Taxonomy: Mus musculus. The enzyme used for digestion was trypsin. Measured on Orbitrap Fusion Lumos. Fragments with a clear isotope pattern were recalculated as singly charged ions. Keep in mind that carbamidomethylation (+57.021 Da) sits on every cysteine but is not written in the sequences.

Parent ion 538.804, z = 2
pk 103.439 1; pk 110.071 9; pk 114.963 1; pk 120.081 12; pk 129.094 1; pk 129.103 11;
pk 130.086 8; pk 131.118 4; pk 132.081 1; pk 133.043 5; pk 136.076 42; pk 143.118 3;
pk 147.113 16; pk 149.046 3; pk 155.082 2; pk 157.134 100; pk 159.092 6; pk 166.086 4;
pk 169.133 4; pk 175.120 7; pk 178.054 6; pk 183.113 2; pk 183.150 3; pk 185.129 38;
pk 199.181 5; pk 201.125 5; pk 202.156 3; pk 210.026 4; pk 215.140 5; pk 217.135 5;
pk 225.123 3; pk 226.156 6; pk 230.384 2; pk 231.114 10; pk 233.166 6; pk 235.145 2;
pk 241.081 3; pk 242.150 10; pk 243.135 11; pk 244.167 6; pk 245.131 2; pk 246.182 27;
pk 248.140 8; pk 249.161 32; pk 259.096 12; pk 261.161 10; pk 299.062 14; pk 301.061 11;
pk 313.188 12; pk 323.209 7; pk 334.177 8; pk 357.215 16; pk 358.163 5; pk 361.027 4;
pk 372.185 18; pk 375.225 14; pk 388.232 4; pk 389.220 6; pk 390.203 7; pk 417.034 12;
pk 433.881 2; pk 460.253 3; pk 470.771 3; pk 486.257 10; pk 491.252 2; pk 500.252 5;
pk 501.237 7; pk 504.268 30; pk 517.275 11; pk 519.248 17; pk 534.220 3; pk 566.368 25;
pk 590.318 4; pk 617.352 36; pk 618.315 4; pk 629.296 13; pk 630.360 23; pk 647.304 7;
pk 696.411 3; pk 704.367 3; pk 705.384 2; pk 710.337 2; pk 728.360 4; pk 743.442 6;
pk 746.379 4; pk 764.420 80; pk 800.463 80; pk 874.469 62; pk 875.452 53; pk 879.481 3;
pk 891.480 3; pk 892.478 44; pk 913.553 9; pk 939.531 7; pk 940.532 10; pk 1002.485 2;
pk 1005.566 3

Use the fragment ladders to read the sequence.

The 2+ precursor ion, m/z 538.804, has neutral mass 1075.593 Da.

y-ion ladder, read starting at the C-terminus, from H2O plus a proton (19.018):
y1 147.113: +128.095 = K
y2 246.182: +99.069 = V
y3 375.225: +129.043 = possibly E
y4 504.268: +129.043 = E
y5 617.352: +113.084 = L/I
y6 764.420: +147.068 = F
y7 892.478: +128.058 = Q
y8 1005.566: +113.088 = L/I
Intact peptide (MH+) less the final y ion: 71.03 = A

Reading the b ions from the N-terminus, with a proton (1.007) as the start:
b2 185.129: +184.122 = a gap, perhaps A + L/I
b3 313.188: +128.059 = Q
b4 460.253: +147.065 = F

From these steps alone: ALQFLE<gap 129.043>VK. Any L could be I.

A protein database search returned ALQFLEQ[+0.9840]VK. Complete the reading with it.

Q[+0.9840] accounts for the 129.043 gap (calc. 129.043).
Calculated mass 1075.591 Da; observed 1075.593 Da.

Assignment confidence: 99%
Ions assigned:
120.081 F immonium
129.103 y1-H2O
130.086 y1-NH3
147.113 y1
157.134 a2
185.129 b2
215.140 internal-LE-CO
225.123 internal-LE-H2O
233.166 internal-FL-CO
242.150 internal-LQ
243.135 internal-LE
246.182 y2
261.161 internal-FL
313.188 b3
357.215 y3-H2O
358.163 internal-EQ[+0.9840]V
375.225 y3
389.220 internal-LQF
390.203 internal-FLE
460.253 b4
486.257 y4-H2O
504.268 y4
519.248 internal-FLEQ[+0.9840]
617.352 y5
764.420 y6
874.469 y7-H2O
875.452 y7-NH3
892.478 y7
1005.566 y8